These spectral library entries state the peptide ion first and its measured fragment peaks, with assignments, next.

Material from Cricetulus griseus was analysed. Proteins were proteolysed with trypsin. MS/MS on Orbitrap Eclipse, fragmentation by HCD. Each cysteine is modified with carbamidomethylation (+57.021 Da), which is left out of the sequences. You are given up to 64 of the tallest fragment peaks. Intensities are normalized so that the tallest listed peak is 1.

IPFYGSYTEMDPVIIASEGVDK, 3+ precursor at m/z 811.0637
<pre>
169.134;0.29 PV-28 internal,
175.119;0.19,
181.625;0.27,
183.149;0.05 a2,
197.128;0.23 PV internal,
199.181;0.16 II-28 internal,
201.123;0.11,
211.144;0.05 b2,
227.175;0.11 II internal,
229.118;0.06,
231.098;0.07 TE internal,
247.075;0.11 MD internal,
256.145;0.05,
262.140;0.11 y2,
284.140;0.08,
310.213;0.16 PVI internal,
312.156;0.08 DPV internal,
376.118;0.05 EMD internal,
418.230;0.16 y4,
456.219;0.07,
465.219;0.05,
504.282;0.12,
520.741;0.08,
521.277;0.05 b4,
547.273;0.09 y5,
564.320;0.24 y11^2,
634.305;0.41 y6,
643.775;0.08,
652.780;0.05,
697.299;0.06,
701.306;0.30,
705.342;0.82 y7,
750.839;0.07,
770.390;0.06,
800.408;0.04 y8-18,
807.384;0.07,
816.354;0.05,
817.358;0.05,
818.426;0.88 y8,
828.393;0.14 b7,
911.432;0.10 b8-18,
921.008;0.05,
929.445;0.08 b8,
931.510;0.92 y9,
934.118;0.06,
1003.436;0.05,
1028.571;0.05,
1029.579;0.05,
1030.580;0.18 y10,
1040.473;0.06 b9-18,
1058.484;0.38 b9,
1094.684;0.06,
1118.460;0.07,
1127.631;0.40 y11,
1189.524;0.11 b10,
1191.467;0.11,
1242.659;0.09 y12,
1247.510;0.09,
1286.542;0.16 b11-18,
1304.551;1.00 b11,
1337.719;0.07,
1394.575;0.08,
1500.671;0.29 b13,
1614.754;0.05
</pre>
How sure: highly likely
Also possible: PIFYGSYTEMDPVIIASEGVDK [less likely]

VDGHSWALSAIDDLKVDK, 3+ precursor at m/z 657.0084
<pre>
187.108;0.35 a2,
201.124;0.11 LS internal,
215.103;0.47 b2,
262.140;0.10 y2,
289.163;0.18,
327.131;0.36,
328.188;0.13,
331.235;0.17,
361.209;0.14 y3,
380.158;0.12,
397.209;0.21,
412.220;0.14,
416.726;0.10 y7^2,
419.715;0.09,
440.215;0.33,
468.223;0.14 b9-18^2,
473.267;0.19 y8^2,
483.257;0.16,
489.304;0.13 y4,
497.281;0.10,
508.786;0.10 y9^2,
511.252;0.45,
529.264;0.25,
552.303;0.16 y10^2,
571.310;0.12,
578.255;0.13,
579.257;0.19,
585.643;0.10 y16^3,
602.389;0.18 y5,
639.347;0.29,
648.804;0.12,
651.003;0.13 parent-18^3,
654.265;0.10,
682.296;0.09 b6,
717.416;0.23 y6,
725.327;0.16,
726.327;0.36,
727.328;0.40,
735.323;0.11 b7-18,
753.333;0.45 b7,
767.349;0.12,
796.360;0.19,
797.363;0.53,
798.365;0.78,
822.354;0.09,
832.443;1.00 y7,
866.417;0.27 b8,
893.392;0.12,
896.431;0.13,
897.434;0.23,
898.436;0.25,
935.444;0.18 b9-18,
945.527;0.46 y8,
953.449;0.14 b9,
983.464;0.20,
984.466;0.44,
985.469;0.59,
1006.476;0.26 b10-18,
1016.563;0.23 y9,
1024.486;0.20 b10,
1068.540;0.10,
1097.550;0.10,
1098.554;0.23,
1103.596;0.39 y10
</pre>
How sure: almost certain

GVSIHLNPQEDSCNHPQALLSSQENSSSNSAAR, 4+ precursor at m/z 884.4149
<pre>
175.071;0.06 SS internal,
175.119;0.12 y1,
202.082;0.07 NS internal,
216.098;0.14 SQ internal,
226.119;0.07 b3-18,
241.082;0.06,
246.156;0.12 y2,
258.109;0.09 QE internal,
303.130;0.06 SSQ internal,
317.193;0.12 y3,
345.140;0.06 SQE internal,
404.226;0.16 y4,
494.272;0.16 b5,
518.269;0.23 y5,
566.754;0.07 y11-18^2,
605.301;0.56 y6,
607.357;0.23 b6,
662.304;0.09 b18^3,
692.333;0.82 y7,
721.400;0.44 b7,
761.359;0.07 y8-18,
779.365;0.74 y8,
844.875;0.09 b15^2,
871.396;0.07,
875.400;0.11 y9-18,
876.388;0.27 y9-17,
881.413;0.10 b24^3,
893.408;0.93 y9,
948.439;0.07 b26^3,
957.434;0.15 b17^2,
984.442;0.07 b18-17^2,
987.417;0.06,
992.952;0.55 b18^2,
1004.440;0.14 y10-18,
1005.428;0.26 y10-17,
1022.451;0.59 y10,
1035.496;0.08,
1040.985;0.07 b19-17^2,
1049.493;1.00 b19^2,
1077.561;0.08,
1092.539;0.10,
1097.525;0.07 b20-17^2,
1106.035;0.77 b20^2,
1133.486;0.10 y11-17,
1140.546;0.26 b21-18^2,
1141.047;0.42 b21-17^2,
1149.552;0.24 b21^2,
1150.052;0.37 b21^2+i,
1151.521;0.07,
1175.057;0.10,
1184.062;0.17 b22-18^2,
1190.579;0.08 b11,
1193.067;0.12 b22^2,
1237.540;0.07 y12,
1248.090;0.07 b23-18^2,
1248.590;0.13 b23-17^2,
1257.096;0.16 b23^2,
1307.549;0.06 y13-17,
1321.618;0.13 b24^2,
1322.119;0.27 b24^2+i,
1324.573;0.09 y13,
1490.668;0.06,
1491.653;0.07,
1688.745;0.10 b15
</pre>
How sure: almost certain

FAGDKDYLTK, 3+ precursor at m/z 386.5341
<pre>
120.081;1.00 Imm-F,
120.085;0.02,
127.051;0.02,
129.066;0.02 AG internal,
129.103;0.23 y1-18,
130.087;0.10 y1-17,
136.076;0.03 Imm-Y,
147.113;0.14 y1,
173.056;0.01 GD internal,
191.118;0.16 a2,
212.140;0.01,
219.113;0.04 b2,
226.119;0.05,
230.151;0.05 y2-18,
244.094;0.01 AGD internal,
244.130;0.03 DK internal,
244.166;0.01,
248.161;0.17 y2,
251.103;0.02 DY-28 internal,
277.156;0.01 YL internal,
279.098;0.03 DY internal,
283.141;0.02,
301.152;0.01 GDK internal,
332.670;0.01,
361.246;0.04 y3,
368.189;0.01,
372.189;0.01 AGDK internal,
375.707;0.04 y6-17^2,
384.220;0.05 y6^2,
392.183;0.02 DYL internal,
398.169;0.02,
416.179;0.05 GDKD internal,
430.731;0.01,
441.733;0.04 y7^2,
461.239;0.03 y8-18^2,
469.206;0.03,
470.244;0.14 y8^2,
487.216;0.05,
493.231;0.01 DYLT internal,
496.758;0.02 y9-18^2,
505.763;0.14 y9^2,
520.278;0.01 KDYL internal,
524.310;0.06 y4,
551.248;0.02,
579.243;0.03,
621.326;0.02 y5-18,
622.286;0.01,
639.337;0.11 y5,
650.280;0.06,
664.332;0.01,
692.327;0.03,
735.369;0.02,
763.364;0.04,
767.432;0.04 y6,
793.375;0.01,
882.456;0.02 y7,
939.480;0.02 y8
</pre>
How sure: almost certain